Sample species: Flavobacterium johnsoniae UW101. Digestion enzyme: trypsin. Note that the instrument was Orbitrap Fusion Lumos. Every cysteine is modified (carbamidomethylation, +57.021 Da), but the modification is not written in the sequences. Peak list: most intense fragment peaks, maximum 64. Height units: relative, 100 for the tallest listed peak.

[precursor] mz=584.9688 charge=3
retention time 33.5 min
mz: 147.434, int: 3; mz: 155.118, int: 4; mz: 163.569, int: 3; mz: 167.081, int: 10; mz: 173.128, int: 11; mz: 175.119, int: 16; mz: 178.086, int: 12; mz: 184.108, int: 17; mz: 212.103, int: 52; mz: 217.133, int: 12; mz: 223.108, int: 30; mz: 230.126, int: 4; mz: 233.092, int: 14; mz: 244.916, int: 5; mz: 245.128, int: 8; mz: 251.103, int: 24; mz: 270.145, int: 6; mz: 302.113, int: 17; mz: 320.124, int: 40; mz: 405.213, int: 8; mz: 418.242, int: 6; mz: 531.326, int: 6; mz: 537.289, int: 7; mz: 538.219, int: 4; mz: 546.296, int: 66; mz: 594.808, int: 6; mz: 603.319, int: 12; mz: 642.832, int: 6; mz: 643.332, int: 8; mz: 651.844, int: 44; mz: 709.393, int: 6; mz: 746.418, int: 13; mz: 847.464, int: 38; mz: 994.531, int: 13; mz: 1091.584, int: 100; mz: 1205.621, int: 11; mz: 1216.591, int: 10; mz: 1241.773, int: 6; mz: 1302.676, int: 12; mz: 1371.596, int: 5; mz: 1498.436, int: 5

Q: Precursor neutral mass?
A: M = (m/z − 1.00728) × 3 = 1751.885 Da.

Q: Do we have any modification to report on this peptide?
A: No reportable modification.

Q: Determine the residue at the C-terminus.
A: Arginine, i.e. R.

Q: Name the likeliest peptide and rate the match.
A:
1) YSSLPNPFTNTIKDR [99%]

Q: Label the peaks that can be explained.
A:
- y1+, 175.12
- int(PN-CO), 184.11
- int(PN), 212.10
- int(PF-CO), 217.13
- a2+, 223.11
- b2-H2O+, 233.09
- int(PF), 245.13
- b2+, 251.10
- b3-H2O+, 320.12
- y3+, 418.24
- y4+, 531.33
- y9-H2O++, 537.29
- y9++, 546.30
- y10-NH3++, 594.81
- y10++, 603.32
- y11-NH3++, 643.33
- y11++, 651.84
- y6+, 746.42
- y7+, 847.46
- y8+, 994.53
- y9+, 1091.58
- y10+, 1205.62
- y11+, 1302.68

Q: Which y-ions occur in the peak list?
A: y1, y3, y4, y6, y7, y8, y9, y10 and y11.

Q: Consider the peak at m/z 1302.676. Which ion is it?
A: The peak at m/z 1302.676 is assigned to y11+, which represents the last 11 residues (PNPFTNTIKDR), charge 1+.